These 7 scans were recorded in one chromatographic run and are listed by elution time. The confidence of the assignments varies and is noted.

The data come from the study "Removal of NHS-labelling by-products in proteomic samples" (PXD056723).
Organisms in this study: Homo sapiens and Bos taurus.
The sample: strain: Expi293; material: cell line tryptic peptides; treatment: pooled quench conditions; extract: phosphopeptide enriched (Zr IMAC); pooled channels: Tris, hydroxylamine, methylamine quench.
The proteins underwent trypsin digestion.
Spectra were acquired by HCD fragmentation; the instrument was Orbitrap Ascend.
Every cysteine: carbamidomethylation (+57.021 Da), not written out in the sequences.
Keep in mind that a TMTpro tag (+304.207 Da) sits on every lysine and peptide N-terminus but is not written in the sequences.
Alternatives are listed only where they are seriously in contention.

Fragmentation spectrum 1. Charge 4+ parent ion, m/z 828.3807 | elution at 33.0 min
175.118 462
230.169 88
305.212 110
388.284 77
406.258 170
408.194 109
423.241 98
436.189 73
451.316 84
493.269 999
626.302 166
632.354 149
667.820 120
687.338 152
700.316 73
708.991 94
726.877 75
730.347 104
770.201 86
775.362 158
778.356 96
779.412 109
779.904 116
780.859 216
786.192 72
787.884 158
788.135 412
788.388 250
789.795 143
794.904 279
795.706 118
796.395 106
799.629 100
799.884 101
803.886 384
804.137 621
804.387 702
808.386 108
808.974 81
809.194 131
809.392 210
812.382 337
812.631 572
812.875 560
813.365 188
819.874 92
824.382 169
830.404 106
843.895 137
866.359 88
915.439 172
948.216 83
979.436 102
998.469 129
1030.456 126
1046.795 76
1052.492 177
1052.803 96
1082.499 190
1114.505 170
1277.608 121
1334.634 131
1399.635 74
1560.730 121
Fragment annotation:
b7-H3PO4++ 493.269
precursor-H3PO4++++ M+2 804.387
precursor-H3PO4++++ M+1 804.137
precursor-CH4SO++++ M+1 812.631
y15++ 812.875
y1+ 175.118
precursor-H3PO4++++ 803.886
precursor-CH4SO++++ 812.382
b14-H3PO4++ 794.904
y22-CH4SO++ 1082.499
b1+ 406.258
y22++ 1114.505
b9++ 626.302
b13++ 775.362
y6-CH4SO+ 687.338
b3+ 632.354
b14++ 843.895
y13-CH4SO+ 1334.634
y20++ 1030.456
y12-CH4SO+ 1277.608
y15-CH4SO+ 1560.730
intact tag 305.212
y8+ 979.436
b5++ 423.241
y7+ 866.359
int. PGSGH 436.189
Assignment: TPEGRAS(ph)PAPGSGHPEGPGAHLDM(ox)NSLDR [90%]
Formula: C128[13C]7H214N41[15N]2O50PS
Calculated monoisotopic mass: 3309.5159 Da
Precursor mass error: -6.7 ppm
Bonds covered: 10 of 28
From protein: Mitochondrial import receptor subunit TOM70 (TOMM70, O94826)
Observed mass: 3309.494 Da

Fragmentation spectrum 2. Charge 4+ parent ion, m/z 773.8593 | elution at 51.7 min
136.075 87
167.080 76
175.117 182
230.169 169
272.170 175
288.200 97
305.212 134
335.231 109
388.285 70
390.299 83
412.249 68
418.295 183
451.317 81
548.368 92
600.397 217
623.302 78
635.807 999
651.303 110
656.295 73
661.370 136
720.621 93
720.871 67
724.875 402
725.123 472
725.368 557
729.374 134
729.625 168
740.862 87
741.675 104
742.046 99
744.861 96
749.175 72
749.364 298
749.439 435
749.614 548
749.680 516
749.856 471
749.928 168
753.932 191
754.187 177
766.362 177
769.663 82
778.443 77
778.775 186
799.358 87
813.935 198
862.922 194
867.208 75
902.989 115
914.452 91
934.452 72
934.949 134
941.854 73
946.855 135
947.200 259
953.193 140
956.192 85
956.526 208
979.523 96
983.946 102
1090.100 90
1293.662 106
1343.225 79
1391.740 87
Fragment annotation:
y11++ 635.807
precursor-H3PO4++++ M+1 749.614
precursor-H3PO4++++ 749.364
b3-H3PO4+ 600.397
b14-H3PO4++ 862.922
b1+ 418.295
y1+ 175.117
y2+ 272.170
y17-H3PO4++ M+1 934.949
intact tag 305.212
y5+ 651.303
imm Y 136.075
a1+ 390.299
y17-H3PO4++ 934.452
Assignment: IIS(ph)PGSSTPSSTRS(ph)PPPGRDESYPR [65%]
Observed mass: 3091.408 Da

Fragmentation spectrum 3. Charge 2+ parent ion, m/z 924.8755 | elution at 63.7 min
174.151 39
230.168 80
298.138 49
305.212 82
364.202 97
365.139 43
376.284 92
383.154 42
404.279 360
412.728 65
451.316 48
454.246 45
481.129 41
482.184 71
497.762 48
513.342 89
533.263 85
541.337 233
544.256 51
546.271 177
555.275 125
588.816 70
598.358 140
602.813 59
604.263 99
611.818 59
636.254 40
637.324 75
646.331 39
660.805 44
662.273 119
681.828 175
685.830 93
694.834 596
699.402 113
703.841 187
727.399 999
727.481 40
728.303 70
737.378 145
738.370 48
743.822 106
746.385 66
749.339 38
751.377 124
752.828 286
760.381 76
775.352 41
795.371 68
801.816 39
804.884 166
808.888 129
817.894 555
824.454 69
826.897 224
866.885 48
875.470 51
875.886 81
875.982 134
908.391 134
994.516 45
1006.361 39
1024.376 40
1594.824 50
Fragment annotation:
b4+ 727.399
b1+ 404.279
b11-H3PO4++ 752.828
b2+ 541.337
b3+ 598.358
b8-H3PO4++ 555.275
a4+ 699.402
b8++ 604.263
a1+ 376.284
a2+ 513.342
intact tag 305.212
precursor-H3PO4++ 875.886
b5+ 824.454
b9-H3PO4++ 611.818
y5-H3PO4+ 544.256
b7-H3PO4++ 497.762
b7-H3PO4+ 994.516
b6-H3PO4++ 454.246
b9++ 660.805
int. PT(ph)SD 481.129
y9-H3PO4+ 1024.376
b11++ 801.816
Assignment: VHGEPT(ph)SDLS(ph)DID [70%]; VHGEPTS(ph)DLS(ph)DID [25%]
From protein: Bromodomain-containing protein 1 (BRD1, O95696)
Observed mass: 1847.736 Da

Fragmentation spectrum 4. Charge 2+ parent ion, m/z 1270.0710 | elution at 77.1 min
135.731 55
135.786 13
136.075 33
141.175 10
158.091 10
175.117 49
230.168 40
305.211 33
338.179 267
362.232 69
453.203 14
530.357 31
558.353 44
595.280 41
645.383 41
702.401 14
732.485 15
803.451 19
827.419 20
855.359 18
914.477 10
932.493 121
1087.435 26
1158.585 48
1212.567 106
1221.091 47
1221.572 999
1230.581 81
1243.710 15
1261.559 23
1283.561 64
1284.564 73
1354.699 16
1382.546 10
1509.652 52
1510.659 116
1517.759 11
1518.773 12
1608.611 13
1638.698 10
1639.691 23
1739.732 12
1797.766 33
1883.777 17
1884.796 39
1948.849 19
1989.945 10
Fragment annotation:
y2+ 338.179
b7+ 932.493
y11-H3PO4+ M+1 1284.564
b1+ 362.232
y11-H3PO4+ 1283.561
y13-H3PO4+ 1509.652
y1+ 175.117
b9+ 1158.585
b3+ 558.353
y5+ 595.280
b4+ 645.383
intact tag 305.211
imm Y 136.075
a3+ 530.357
y9-H3PO4+ 1087.435
b6+ 803.451
y7+ 855.359
y17-H3PO4+ 1883.777
b11+ 1354.699
b5+ 702.401
y3+ 453.203
b12+ M+1 1518.773
y15-H3PO4+ 1739.732
b12+ 1517.759
y14-H3PO4+ 1638.698
b7-H2O+ 914.477
y1-NH3+ 158.091
Assignment: GPVSGTEPEPVYS(ph)MEAADYR [99%]
Formula: C101[13C]7H165N24[15N]2O40PS
Calculated monoisotopic mass: 2538.1310 Da
Precursor mass error: -1.4 ppm
Bonds covered: 14 of 19
From protein: Src substrate cortactin (CTTN, Q14247)
Observed mass: 2538.127 Da

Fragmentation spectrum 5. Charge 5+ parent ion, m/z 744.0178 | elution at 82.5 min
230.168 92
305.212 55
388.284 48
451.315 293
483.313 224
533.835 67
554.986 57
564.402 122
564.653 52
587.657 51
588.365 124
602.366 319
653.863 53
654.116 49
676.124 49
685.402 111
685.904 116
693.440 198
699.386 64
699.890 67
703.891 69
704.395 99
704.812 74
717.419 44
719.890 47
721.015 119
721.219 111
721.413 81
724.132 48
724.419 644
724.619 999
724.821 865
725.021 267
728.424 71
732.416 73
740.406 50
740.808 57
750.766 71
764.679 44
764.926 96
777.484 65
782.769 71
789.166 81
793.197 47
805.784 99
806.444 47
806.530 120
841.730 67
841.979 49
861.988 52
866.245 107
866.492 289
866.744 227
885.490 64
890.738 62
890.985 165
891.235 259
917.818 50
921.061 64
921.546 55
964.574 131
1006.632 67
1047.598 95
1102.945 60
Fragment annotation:
precursor-H3PO4^5 M+1 724.619
precursor-H3PO4^5 M+2 724.821
precursor-H3PO4^5 724.419
b5++ 602.366
y1+ 451.315
precursor-H3PO4^5 M+3 725.021
b3++ 483.313
y3+ 693.440
y12++ 964.574
y2+ 564.402
y4+ 806.530
b7-H3PO4++ M+1 685.904
b7-H3PO4++ 685.402
y6+ 1006.632
b4++ 533.835
y8++ 777.484
y11++ 921.061
intact tag 305.212
y19+++ 917.818
precursor-H2O^5 740.406
Assignment: KIDTHPS(ph)PSHSSTVKDSLIELK [95%]
Formula: C137[13C]28H276N33[15N]8O51P
Calculated monoisotopic mass: 3715.0704 Da
Precursor mass error: -4.8 ppm
Bonds covered: 11 of 21
From protein: THO complex subunit 2 (THOC2, Q8NI27)
Observed mass: 3715.053 Da

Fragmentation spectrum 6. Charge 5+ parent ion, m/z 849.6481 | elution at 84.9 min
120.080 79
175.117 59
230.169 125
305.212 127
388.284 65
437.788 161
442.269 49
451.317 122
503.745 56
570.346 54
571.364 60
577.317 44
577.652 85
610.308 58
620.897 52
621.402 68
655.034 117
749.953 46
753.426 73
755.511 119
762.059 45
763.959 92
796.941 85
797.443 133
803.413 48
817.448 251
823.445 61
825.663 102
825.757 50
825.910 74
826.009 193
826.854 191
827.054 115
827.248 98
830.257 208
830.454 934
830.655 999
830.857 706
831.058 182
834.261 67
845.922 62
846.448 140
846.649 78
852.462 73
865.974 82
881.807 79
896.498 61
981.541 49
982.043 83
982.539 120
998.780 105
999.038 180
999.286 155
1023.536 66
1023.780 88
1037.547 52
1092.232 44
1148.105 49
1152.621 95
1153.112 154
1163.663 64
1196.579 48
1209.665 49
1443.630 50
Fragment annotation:
b2++ 437.788
b16++ M+1 1153.112
y13-H3PO4++ M+1 797.443
intact tag 305.212
b12++ M+2 982.539
b16++ 1152.621
y13-H3PO4++ 796.941
b12++ M+1 982.043
imm F 120.080
y12-H3PO4++ 753.426
b6++ M+1 621.402
y8-H3PO4+ 1163.663
y13++ 845.922
b5++ 571.364
y1+ 175.117
b6++ 620.897
b1+ 442.269
b12++ 981.541
Assignment: HKPGIVQETTFDLGGDIHSGTALPTS(ph)KSTTR [25%]; HKPGIVQETTFDLGGDIHSGTALPTSKS(ph)TTR [25%]; HKPGIVQETTFDLGGDIHSGTALPT(ph)SKSTTR [10%]; HKPGIVQETTFDLGGDIHSGTALPTSKST(ph)TR [10%]
Observed mass: 4243.204 Da

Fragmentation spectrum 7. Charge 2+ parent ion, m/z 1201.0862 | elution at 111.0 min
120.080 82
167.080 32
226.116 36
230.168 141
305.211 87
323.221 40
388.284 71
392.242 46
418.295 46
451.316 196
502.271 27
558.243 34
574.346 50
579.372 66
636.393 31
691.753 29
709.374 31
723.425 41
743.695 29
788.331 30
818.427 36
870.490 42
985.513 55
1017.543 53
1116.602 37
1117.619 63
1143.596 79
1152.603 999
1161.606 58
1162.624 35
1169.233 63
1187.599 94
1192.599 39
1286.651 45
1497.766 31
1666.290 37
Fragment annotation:
y1+ 451.316
y8+ 1187.599
intact tag 305.211
imm F 120.080
y2+ 579.372
y6+ 985.513
b7-H3PO4+ 1017.543
b3-H3PO4+ 574.346
b1+ 392.242
y9+ 1286.651
y5+ 870.490
y4+ 723.425
b8-H3PO4+ 1116.602
y3+ 636.393
Assignment: SIS(ph)ENSLVAMDFSGQK [85%]; SISENS(ph)LVAMDFSGQK [10%]
Formula: C88[13C]14H168N21[15N]4O36PS
Calculated monoisotopic mass: 2400.1893 Da
Precursor mass error: -13.1 ppm
Bonds covered: 9 of 15
Observed mass: 2400.158 Da